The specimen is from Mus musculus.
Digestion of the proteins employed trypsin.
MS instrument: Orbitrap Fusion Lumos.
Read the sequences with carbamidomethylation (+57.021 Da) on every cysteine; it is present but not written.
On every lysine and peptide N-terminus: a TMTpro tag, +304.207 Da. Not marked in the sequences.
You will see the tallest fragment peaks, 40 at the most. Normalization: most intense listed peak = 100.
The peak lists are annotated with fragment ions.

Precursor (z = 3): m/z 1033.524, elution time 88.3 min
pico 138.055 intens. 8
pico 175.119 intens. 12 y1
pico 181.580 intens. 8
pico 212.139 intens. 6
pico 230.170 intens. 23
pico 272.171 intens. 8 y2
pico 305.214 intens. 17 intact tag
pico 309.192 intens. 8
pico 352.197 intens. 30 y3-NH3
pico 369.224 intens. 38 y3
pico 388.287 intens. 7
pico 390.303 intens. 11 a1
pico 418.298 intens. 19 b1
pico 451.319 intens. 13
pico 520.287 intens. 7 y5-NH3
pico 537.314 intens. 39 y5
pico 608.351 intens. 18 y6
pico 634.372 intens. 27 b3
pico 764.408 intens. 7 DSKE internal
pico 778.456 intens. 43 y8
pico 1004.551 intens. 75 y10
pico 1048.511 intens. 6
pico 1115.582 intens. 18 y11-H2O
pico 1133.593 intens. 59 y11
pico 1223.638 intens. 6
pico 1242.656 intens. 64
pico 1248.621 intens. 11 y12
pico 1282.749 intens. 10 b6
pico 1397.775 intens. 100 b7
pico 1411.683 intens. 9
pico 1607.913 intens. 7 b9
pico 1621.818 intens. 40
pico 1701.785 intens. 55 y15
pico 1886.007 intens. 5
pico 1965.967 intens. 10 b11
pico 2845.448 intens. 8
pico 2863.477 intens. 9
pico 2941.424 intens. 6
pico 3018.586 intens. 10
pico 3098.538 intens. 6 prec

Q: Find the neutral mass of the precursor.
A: Using (m/z − 1.00728) × 3, the mass is 3097.550 Da.

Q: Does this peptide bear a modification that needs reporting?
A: Yes, the following: phosphorylation on Y10.

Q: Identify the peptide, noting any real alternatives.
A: LTDSKEDPIY(+79.97)DEPEGLAPAPPR (0.99)

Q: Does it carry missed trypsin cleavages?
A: The missed-cleavage count is 1, with no cut after K5.